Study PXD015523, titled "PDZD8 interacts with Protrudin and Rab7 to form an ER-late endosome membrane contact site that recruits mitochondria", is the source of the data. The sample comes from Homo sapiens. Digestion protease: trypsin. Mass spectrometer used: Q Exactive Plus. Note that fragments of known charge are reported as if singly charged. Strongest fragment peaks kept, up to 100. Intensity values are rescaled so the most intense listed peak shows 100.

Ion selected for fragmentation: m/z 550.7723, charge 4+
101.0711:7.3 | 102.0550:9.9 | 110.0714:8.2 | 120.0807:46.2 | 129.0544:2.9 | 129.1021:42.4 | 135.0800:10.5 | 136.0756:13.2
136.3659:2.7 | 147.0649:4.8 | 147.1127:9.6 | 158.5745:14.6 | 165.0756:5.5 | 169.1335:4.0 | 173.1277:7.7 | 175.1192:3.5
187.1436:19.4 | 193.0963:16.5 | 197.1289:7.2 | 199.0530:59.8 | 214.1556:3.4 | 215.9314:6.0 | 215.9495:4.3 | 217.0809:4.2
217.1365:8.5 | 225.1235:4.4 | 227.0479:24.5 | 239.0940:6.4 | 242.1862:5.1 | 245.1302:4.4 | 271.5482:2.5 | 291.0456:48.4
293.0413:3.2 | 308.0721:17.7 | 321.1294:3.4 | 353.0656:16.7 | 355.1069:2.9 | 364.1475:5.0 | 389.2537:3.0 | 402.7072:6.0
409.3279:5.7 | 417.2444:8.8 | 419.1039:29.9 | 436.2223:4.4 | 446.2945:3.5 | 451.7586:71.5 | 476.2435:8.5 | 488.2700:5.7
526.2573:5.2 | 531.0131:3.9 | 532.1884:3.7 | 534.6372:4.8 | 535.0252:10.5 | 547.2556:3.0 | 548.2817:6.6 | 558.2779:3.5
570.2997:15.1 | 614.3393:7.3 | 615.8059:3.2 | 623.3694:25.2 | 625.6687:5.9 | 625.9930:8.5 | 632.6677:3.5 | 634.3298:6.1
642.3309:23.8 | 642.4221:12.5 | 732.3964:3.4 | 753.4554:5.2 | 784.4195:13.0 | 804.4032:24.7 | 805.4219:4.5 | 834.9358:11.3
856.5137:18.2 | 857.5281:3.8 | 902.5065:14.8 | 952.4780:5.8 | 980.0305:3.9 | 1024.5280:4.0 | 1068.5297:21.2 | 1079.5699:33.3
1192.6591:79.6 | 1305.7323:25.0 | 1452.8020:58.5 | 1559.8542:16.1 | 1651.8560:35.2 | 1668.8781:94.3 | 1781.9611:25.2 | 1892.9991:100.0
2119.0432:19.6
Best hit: C(cam)M(ox)Q(-nh3)LTDFILKFPHSAHQK, 90%
Modifications: carbamidomethylation on C1, oxidation on M2 and ammonia loss on Q3
Share of listed intensity explained: 52%
Bonds covered: 12 of 17
Source protein: Large ribosomal subunit protein eL14 (RPL14, P50914)
Protein positions: 54-71
Protein's organism: Homo sapiens
Measured neutral mass: 2199.060 Da
Annotation:
m/z 101.0711: Q immonium
m/z 110.0714: H immonium
m/z 120.0807: F immonium
m/z 129.1021: y1-H2O
m/z 147.1127: y1
m/z 197.1289: int Q(-nh3)L-CO
m/z 217.0809: int TD
m/z 225.1235: int Q(-nh3)L
m/z 242.1862: int LK
m/z 308.0721: b2
m/z 355.1069: b3-CH4SO
m/z 364.1475: int TDF
m/z 389.2537: int LKF
m/z 402.7072: y7++
m/z 419.1039: b3
m/z 476.2435: y8++
m/z 532.1884: b4
m/z 570.2997: y5
m/z 784.4195: y13++
m/z 804.4032: y7
m/z 834.9358: y14++
m/z 1079.5699: y9
m/z 1192.6591: y10
m/z 1305.7323: y11
m/z 1452.8020: y12
m/z 1651.8560: y14-NH3
m/z 1668.8781: y14
m/z 1781.9611: y15
m/z 1892.9991: y16